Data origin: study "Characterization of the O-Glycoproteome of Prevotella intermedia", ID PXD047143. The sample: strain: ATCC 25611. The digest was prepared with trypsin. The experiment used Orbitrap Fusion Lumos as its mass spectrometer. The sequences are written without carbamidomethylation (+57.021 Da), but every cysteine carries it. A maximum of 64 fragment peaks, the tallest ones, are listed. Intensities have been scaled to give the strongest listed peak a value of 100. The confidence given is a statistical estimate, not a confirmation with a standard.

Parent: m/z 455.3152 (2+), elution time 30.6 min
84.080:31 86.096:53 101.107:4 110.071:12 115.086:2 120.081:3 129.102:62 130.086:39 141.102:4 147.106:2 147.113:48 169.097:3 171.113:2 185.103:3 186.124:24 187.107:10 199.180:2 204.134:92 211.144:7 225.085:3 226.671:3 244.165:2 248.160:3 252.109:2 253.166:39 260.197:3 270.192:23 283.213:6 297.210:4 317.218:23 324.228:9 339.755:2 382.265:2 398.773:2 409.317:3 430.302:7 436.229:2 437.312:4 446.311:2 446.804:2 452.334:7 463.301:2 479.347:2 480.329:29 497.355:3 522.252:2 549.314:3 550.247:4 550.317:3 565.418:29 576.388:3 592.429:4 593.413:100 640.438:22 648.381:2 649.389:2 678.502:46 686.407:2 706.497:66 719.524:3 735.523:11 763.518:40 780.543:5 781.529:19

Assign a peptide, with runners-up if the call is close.
- LRPLLLGK - 99%

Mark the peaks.
ion	m/z
b5	593.413
y2	204.134
b6	706.497
y1-H2O	129.102
Imm-L/I	86.096
y1	147.113
a6	678.502
b7	763.518
b2-NH3	253.166
y1-NH3	130.086
Imm-K-NH3	84.080
a5	565.418
b4	480.329
y2-H2O	186.124
b2	270.192
y3	317.218
y6	640.438
a7	735.523
y2-NH3	187.107
int. PLL	324.228
y4	430.302
int. PL	211.144
a4	452.334
Imm-K	101.107
b5^2	297.210
int. PLLL	437.312
b5-NH3	576.388
parent-H2O^2	446.311
parent-NH3^2	446.804
b4-NH3	463.301
y7^2	398.773
int. LG	171.113
b7^2	382.265